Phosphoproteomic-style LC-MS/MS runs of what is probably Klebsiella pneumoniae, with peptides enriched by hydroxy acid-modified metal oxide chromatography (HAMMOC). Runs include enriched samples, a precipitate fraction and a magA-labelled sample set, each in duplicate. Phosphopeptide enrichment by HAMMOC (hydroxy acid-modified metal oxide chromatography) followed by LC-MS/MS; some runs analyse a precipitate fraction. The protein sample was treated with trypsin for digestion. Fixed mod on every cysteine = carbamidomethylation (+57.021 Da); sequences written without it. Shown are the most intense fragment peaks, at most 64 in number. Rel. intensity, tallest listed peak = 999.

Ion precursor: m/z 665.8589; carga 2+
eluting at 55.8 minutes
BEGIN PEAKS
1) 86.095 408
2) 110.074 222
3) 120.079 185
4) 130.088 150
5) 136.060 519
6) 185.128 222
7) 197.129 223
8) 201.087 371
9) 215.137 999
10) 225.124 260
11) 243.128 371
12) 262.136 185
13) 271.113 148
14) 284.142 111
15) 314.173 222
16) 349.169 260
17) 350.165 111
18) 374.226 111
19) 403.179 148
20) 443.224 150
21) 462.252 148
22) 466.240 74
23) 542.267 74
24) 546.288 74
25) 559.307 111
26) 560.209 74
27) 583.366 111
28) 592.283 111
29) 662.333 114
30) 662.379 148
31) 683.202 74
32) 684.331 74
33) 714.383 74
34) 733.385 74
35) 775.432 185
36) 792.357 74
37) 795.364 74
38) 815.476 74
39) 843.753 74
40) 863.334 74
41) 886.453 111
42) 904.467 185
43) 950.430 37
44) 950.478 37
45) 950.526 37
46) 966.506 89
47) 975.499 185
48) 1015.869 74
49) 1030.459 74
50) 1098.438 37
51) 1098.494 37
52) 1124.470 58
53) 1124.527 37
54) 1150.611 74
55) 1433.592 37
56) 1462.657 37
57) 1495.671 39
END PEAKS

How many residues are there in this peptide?
The peptide is 12 residues long.

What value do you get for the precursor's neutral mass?
Neutral mass = 2 × (m/z − 1.00728) = 1329.703 Da.

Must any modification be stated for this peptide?
No reportable modification.

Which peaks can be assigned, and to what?
y2	262.136
y3	349.169
y4	462.252
y6	662.333
y7	775.432
y8	904.467
y9	975.499
b2	243.128
y1-NH3	130.088
y8-H2O	886.453
b2-H2O	225.124
a2	215.137
internal-LA	185.128
internal-AE	201.087
internal-LAE	314.173
immonium L/I	86.095

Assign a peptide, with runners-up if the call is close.
ELLAEIAELSDK (0.99)

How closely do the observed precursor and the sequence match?
The m/z calculates to 665.8587, so the error is +0.4 ppm.